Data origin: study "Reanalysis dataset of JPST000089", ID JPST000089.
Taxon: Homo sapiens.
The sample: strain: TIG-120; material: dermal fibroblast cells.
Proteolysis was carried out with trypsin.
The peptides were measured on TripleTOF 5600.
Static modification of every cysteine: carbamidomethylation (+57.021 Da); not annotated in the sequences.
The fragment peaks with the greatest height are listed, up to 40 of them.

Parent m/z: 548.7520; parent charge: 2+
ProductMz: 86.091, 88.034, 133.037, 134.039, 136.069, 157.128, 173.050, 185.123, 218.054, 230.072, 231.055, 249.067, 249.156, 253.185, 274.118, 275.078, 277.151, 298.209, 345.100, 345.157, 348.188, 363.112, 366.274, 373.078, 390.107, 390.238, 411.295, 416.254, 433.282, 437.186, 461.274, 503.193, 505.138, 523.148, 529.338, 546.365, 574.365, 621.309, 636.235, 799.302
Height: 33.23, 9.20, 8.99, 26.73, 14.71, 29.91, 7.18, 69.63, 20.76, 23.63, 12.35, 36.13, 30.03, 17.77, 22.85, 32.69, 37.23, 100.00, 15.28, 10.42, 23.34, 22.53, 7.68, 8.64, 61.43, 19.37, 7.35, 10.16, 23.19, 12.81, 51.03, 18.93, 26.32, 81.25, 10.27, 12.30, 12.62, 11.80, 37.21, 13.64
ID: ALLYLCGGDD (probable, 90%)
Theoretical neutral mass: 1095.4907 Da; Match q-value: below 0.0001; Stretches of unproven order: A1-L3, G7-D10
Labelled peaks: {"y4": 363.112, "y5 +C": 523.148, "y6 +L": 636.235, "y7 +Y": 799.302, "b3 +ALL": 298.209, "b4 +Y": 461.274, "b5 +L": 574.365, "y4-18": 345.100, "y5-18": 505.138, "a4": 433.282, "a5": 546.365, "internal-CGGD": 390.107, "internal-LLY": 390.238, "internal-YLC": 437.186}